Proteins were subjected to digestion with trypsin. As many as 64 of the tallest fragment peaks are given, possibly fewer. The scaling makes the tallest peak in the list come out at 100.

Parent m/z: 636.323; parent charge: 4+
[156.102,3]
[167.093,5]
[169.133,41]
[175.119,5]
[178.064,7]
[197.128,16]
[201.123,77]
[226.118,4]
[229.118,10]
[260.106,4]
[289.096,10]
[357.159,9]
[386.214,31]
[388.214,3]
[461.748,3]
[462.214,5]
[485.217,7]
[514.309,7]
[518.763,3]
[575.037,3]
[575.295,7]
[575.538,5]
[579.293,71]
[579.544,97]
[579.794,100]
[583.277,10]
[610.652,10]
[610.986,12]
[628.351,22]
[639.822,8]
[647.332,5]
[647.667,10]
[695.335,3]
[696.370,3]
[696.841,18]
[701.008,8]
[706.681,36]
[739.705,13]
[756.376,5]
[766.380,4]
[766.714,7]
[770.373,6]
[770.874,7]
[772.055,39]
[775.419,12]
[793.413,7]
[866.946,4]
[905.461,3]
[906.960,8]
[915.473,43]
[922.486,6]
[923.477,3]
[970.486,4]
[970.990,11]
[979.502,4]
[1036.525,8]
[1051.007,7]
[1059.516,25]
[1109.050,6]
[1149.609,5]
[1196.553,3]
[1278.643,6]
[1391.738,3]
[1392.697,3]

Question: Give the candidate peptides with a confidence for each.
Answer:
1. DIPVC(+57.02)QPFH(+57.02)LELNFFNKPNR: good

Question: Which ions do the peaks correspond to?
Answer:
- 169.133: internal-PV-CO
- 175.119: y1
- 197.128: internal-PV
- 201.123: a2
- 226.118: internal-QP
- 229.118: b2
- 260.106: internal-VC(+57.02)
- 289.096: internal-C(+57.02)Q
- 357.159: internal-PVC(+57.02)
- 386.214: y3
- 388.214: y6^2
- 461.748: y7^2
- 485.217: internal-PVC(+57.02)Q
- 514.309: y4
- 518.763: y8^2
- 579.293: y18^4
- 579.544: y18^4+i
- 579.794: y18^4+2i
- 610.652: y14^3
- 610.986: y14^3+i
- 628.351: y5
- 696.370: y11^2
- 706.681: y16^3
- 739.705: y17^3
- 772.055: y18^3
- 775.419: y6
- 793.413: y12^2
- 866.946: y13^2
- 905.461: y7-NH3
- 906.960: y14-NH3^2
- 915.473: y14^2
- 922.486: y7
- 970.990: y15-NH3^2
- 979.502: y15^2
- 1036.525: y8
- 1051.007: y16-NH3^2
- 1059.516: y16^2
- 1109.050: y17^2
- 1149.609: y9
- 1278.643: y10
- 1391.738: y11